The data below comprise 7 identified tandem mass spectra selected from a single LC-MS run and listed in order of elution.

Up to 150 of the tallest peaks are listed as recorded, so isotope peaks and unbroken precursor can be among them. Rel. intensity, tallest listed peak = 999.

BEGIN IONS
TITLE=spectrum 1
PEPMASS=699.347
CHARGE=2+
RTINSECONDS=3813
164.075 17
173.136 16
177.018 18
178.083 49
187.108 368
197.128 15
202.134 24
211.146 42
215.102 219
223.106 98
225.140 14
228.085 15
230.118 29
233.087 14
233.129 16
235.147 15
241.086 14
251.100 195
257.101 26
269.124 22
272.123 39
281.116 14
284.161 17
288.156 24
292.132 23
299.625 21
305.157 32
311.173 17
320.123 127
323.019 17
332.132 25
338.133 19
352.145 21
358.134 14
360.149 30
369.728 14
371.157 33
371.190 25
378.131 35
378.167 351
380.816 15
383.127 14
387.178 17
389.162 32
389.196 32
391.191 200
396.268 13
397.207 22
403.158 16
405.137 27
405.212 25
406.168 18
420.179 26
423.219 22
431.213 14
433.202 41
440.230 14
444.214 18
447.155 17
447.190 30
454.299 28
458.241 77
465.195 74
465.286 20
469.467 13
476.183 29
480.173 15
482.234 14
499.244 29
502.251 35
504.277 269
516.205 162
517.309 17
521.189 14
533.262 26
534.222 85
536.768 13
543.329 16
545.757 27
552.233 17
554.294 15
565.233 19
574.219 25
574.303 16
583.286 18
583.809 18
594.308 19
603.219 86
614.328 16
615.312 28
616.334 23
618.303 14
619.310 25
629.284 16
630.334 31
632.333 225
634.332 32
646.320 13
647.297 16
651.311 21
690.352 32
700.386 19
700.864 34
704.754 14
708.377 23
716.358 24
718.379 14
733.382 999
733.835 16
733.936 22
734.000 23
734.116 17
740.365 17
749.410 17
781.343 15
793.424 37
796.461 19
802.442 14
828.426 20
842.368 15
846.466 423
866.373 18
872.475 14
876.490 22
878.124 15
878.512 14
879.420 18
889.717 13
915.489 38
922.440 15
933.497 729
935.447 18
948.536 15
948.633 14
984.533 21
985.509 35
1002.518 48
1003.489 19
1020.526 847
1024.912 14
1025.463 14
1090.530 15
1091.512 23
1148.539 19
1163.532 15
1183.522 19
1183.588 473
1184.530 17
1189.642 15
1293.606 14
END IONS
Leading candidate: DVYSSITQLSER (very strong, 99%)
Fragment matches: y3+ (391.19), y4+ (504.28), y5+ (632.33), y6+ (733.38), y7+ (846.47), y8+ (933.50), y9+ (1020.53), y10+ (1183.59), b2+ (215.10), b3+ (378.17), b4+ (465.20), b5+ (552.23), y5-H2O+ (614.33), y5-NH3+ (615.31), y6-NH3+ (716.36), y8-H2O+ (915.49), y8-H2O++ (458.24), y9-H2O+ (1002.52), y9-NH3+ (1003.49), y9-NH3++ (502.25), y10-H2O++ (583.29), b3-H2O+ (360.15), b4-H2O+ (447.19), b5-H2O+ (534.22), b6-H2O+ (647.30), a2+ (187.11), p-H2O++ (690.35), internal-YS-CO (223.11), internal-YS (251.10), internal-SSI (288.16), internal-YSS-H2O (320.12), internal-YSS (338.13)

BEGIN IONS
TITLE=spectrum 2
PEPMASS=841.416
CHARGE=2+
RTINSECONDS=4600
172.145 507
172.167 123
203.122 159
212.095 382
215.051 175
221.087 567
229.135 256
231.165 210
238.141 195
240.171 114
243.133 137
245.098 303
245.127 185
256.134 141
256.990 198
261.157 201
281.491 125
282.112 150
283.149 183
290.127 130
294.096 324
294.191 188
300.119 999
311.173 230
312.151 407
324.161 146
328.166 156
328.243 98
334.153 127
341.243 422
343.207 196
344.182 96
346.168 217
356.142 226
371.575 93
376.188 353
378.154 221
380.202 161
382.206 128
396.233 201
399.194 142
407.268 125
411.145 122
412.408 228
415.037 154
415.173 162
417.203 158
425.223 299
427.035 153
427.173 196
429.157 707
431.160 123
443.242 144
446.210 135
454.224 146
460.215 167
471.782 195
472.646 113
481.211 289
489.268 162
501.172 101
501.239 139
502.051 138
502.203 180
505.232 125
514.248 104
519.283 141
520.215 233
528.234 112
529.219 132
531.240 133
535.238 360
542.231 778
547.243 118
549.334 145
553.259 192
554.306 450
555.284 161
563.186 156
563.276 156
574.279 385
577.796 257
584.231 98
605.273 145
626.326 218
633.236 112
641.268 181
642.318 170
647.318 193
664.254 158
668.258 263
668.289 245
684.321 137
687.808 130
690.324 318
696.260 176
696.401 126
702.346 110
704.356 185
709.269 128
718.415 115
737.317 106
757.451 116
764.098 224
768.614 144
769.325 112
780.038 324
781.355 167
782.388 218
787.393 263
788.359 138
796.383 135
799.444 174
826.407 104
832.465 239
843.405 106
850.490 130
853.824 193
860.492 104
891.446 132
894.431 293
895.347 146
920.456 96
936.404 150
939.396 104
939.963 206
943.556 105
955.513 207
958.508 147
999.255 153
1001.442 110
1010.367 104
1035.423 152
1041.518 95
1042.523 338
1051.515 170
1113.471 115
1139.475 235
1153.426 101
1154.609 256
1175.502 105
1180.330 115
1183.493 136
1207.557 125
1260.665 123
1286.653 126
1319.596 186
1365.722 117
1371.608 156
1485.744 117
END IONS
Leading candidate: VPSDELFLIDEYGGK (strong, 90%)
Fragment matches: y3+ (261.16), y5+ (553.26), y6+ (668.29), y9+ (1041.52), y10+ (1154.61), y11++ (642.32), b4+ (399.19), b5+ (528.23)

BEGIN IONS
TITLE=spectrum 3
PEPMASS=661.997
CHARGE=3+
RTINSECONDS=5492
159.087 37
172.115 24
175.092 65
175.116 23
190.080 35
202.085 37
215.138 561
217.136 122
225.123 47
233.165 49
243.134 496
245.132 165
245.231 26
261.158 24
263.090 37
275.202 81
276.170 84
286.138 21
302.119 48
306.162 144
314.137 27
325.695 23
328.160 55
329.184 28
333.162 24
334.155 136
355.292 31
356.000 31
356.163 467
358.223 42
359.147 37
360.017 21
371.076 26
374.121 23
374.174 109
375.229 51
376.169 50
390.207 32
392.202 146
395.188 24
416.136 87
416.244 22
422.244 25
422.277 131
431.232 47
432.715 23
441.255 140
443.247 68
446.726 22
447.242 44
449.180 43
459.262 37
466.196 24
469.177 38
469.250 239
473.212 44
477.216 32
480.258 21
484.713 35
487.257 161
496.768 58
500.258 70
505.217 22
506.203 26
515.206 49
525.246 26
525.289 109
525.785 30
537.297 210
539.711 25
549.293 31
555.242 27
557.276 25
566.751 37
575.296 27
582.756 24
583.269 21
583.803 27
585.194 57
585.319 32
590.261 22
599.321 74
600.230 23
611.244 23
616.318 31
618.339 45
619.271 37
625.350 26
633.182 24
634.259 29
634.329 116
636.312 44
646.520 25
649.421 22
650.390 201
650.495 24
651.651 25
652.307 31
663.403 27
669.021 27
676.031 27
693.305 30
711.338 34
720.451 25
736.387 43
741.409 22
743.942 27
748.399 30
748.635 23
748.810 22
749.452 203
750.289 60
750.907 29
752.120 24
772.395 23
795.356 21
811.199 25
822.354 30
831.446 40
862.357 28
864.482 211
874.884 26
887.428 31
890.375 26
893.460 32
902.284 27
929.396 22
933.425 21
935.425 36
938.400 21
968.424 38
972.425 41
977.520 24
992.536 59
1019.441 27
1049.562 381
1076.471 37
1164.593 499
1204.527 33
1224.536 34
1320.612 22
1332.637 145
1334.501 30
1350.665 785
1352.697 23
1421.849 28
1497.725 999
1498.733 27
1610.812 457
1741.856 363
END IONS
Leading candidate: ELMLFWDGQDVLDFKK (very strong, 99%)
Fragment matches: y2+ (275.20), y3+ (422.28), y4+ (537.30), y5+ (650.39), y5++ (325.70), y6+ (749.45), y6++ (375.23), y7+ (864.48), y8+ (992.54), y8++ (496.77), y9+ (1049.56), y9++ (525.29), y10+ (1164.59), y11+ (1350.67), y12+ (1497.73), y13+ (1610.81), y14+ (1741.86), b2+ (243.13), b3+ (374.17), b4+ (487.26), b5+ (634.33), b7+ (935.43), y11-H2O+ (1332.64), b2-H2O+ (225.12), b3-H2O+ (356.16), b4-H2O+ (469.25), b5-H2O+ (616.32), a2+ (215.14), a4+ (459.26), internal-LM-CO (217.14), internal-LF-CO (233.17), internal-LM (245.13), internal-LF (261.16), internal-FK (276.17), internal-FW-CO (306.16), internal-FW (334.16), internal-MLF (392.20), internal-FWD (449.18), internal-FWDG (506.20), y12+ isotope (1498.73)

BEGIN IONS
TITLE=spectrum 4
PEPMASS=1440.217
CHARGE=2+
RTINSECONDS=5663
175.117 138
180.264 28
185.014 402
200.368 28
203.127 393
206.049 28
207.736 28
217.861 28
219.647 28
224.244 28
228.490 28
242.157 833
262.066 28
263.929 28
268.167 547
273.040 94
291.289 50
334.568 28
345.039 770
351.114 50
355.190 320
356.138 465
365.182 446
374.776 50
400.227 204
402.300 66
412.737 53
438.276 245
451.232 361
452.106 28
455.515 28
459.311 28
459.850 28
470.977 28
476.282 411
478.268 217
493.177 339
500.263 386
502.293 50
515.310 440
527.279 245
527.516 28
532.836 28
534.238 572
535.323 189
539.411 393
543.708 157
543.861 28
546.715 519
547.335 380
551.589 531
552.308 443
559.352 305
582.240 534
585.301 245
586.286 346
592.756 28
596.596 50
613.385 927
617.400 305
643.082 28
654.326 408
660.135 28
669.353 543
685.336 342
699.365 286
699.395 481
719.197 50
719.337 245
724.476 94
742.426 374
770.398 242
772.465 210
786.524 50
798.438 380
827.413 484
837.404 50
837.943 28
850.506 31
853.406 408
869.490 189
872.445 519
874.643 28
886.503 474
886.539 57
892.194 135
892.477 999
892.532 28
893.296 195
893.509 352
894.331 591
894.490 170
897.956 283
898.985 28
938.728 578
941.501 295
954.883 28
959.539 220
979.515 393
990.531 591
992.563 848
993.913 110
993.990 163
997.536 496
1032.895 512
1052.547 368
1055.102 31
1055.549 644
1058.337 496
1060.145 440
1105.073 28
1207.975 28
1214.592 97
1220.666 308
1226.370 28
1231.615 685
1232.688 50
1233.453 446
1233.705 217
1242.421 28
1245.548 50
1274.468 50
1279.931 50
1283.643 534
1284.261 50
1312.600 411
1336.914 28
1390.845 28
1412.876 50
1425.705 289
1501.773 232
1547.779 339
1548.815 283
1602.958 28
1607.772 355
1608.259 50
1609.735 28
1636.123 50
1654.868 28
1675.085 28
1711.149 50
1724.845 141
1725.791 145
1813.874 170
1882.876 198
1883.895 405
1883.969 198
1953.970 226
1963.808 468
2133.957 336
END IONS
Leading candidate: QAVTLGQDLAAYTTYEVYPTFAVTTR (strong, 90%)
Fragment matches: y1+ (175.12), y4+ (476.28), y8+ (892.48), y9+ (1055.55), y11+ (1283.64), y13+ (1547.78), y17+ (1953.97), b4+ (400.23), b10+ (997.54), b12+ (1231.62), b6-H2O+ (552.31), b10-H2O+ (979.52), b12-NH3+ (1214.59)

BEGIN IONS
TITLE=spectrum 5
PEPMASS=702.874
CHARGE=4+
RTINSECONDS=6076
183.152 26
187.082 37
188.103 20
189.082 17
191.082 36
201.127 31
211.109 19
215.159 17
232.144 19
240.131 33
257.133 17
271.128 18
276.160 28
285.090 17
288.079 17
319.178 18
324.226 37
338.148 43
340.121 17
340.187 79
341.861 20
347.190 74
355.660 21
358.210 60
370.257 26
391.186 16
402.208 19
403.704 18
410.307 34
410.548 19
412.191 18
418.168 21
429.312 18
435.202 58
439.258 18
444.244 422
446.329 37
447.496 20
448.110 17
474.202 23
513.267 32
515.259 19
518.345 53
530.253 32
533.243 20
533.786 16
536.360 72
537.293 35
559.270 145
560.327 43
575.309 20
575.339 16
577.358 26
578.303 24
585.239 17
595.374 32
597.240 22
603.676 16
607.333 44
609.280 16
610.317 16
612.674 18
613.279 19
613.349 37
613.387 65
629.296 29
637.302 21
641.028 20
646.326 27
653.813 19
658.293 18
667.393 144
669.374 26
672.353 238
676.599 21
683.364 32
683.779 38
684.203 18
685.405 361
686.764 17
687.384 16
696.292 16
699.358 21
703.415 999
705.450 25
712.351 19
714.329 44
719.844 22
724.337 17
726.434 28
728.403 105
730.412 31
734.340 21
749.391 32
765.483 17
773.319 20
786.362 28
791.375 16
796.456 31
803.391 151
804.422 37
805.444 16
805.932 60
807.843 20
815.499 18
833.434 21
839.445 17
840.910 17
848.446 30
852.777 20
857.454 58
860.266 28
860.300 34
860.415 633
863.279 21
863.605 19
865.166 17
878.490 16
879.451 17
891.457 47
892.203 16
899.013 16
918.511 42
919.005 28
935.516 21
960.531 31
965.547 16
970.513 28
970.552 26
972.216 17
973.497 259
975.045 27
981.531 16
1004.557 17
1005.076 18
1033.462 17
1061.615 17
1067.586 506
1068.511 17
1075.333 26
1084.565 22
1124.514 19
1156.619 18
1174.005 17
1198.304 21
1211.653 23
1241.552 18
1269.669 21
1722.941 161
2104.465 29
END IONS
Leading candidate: LPFPIIDDKDRDLAILLGMLDPAEK (strong, 90%)
Fragment matches: y2+ (276.16), y3+ (347.19), y4+ (444.24), y5+ (559.27), y6+ (672.35), y7+ (803.39), y7++ (402.21), y8+ (860.42), y9+ (973.50), b3+ (358.21), b7+ (796.46), b14++ (805.44), b14+++ (537.29), b15+ (1722.94), b16++ (918.51), b16+++ (612.67), b17++ (975.05), b18+++ (669.37), y7-NH3+ (786.36), a2+ (183.15), internal-PII (324.23), b16++ isotope (919.01)

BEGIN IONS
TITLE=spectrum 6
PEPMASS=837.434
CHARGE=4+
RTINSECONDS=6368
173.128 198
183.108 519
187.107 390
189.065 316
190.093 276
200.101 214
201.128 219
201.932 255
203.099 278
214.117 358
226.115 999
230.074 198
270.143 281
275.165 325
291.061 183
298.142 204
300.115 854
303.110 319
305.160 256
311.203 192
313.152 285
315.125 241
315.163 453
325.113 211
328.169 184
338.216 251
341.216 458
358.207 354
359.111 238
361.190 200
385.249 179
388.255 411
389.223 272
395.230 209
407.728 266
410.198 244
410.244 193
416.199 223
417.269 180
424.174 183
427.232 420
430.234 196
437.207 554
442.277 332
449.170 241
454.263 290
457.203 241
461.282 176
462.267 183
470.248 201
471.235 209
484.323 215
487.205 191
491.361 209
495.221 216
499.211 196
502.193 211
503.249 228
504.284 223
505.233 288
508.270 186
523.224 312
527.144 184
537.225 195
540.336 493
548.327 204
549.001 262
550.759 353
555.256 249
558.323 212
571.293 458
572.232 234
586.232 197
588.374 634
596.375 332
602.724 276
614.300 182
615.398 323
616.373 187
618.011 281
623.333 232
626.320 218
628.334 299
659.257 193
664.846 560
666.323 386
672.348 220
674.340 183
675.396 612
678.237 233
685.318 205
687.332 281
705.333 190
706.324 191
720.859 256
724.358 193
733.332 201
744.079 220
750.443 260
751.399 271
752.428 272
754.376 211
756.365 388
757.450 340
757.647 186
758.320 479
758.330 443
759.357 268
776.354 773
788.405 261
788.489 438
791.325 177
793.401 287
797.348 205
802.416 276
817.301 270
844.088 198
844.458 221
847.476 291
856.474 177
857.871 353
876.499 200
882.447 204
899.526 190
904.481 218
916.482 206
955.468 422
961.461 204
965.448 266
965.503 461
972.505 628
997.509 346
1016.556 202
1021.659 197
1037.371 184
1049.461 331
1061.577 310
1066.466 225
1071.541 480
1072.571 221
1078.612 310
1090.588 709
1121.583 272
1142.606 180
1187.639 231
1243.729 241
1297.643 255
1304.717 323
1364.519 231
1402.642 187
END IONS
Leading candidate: EKGFDQAPVVNESGAILGMVTLGNMLSSLLAGK (strong, 90%)
Fragment matches: y3+ (275.17), y4+ (388.26), y6+ (588.37), y7+ (675.40), y8+ (788.49), y11+ (1090.59), y13+ (1304.72), b3+ (315.16), b7+ (776.35), b8++ (437.21), b10+ (1071.54), y2-NH3+ (187.11), y11-H2O+ (1072.57), y17-NH3++ (844.46), b3-NH3+ (298.14), b15-H2O++ (756.37), internal-GNM (303.11)

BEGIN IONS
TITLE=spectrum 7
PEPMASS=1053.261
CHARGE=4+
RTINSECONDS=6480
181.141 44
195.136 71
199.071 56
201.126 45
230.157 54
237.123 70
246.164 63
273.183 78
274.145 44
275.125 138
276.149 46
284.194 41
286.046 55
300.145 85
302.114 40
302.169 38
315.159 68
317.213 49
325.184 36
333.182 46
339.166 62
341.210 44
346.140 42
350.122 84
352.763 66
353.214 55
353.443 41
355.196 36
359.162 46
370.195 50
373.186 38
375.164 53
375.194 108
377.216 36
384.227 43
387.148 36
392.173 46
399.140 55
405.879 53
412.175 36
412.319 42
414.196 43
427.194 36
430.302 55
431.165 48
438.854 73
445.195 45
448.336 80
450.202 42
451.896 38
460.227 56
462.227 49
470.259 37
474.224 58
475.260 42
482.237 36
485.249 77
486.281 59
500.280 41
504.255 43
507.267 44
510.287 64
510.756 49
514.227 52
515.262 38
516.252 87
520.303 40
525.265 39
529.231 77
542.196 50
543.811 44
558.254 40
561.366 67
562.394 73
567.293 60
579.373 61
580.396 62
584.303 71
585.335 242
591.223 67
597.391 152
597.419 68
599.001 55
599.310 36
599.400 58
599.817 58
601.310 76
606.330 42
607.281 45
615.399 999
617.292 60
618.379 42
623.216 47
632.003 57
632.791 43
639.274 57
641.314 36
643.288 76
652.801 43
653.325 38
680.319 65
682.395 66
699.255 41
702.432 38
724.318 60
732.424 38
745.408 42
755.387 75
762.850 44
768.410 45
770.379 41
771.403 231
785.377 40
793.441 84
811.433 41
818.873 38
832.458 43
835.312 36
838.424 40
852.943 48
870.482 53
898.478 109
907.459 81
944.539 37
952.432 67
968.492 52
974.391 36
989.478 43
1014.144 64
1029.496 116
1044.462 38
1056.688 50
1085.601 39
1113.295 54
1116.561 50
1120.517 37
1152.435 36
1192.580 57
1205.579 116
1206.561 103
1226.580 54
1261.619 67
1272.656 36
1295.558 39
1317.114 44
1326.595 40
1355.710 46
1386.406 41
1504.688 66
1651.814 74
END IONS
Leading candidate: HHPLNWLMYSVNGAEIIFNPSATIGELSESMWPIEAR (strong, 90%)
Fragment matches: y3+ (375.19), y5+ (585.34), y6+ (771.40), y8+ (989.48), y10+ (1205.58), y13+ (1504.69), b2+ (275.13), b5+ (599.31), b6+ (785.38), b7+ (898.48), b8+ (1029.50), b8++ (515.26), b9+ (1192.58), b11+++ (460.23)

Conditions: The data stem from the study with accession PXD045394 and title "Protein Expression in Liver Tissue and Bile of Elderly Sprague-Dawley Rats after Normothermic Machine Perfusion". The sample was taken from Rattus norvegicus. Protease used: trypsin. Spectra from impact II.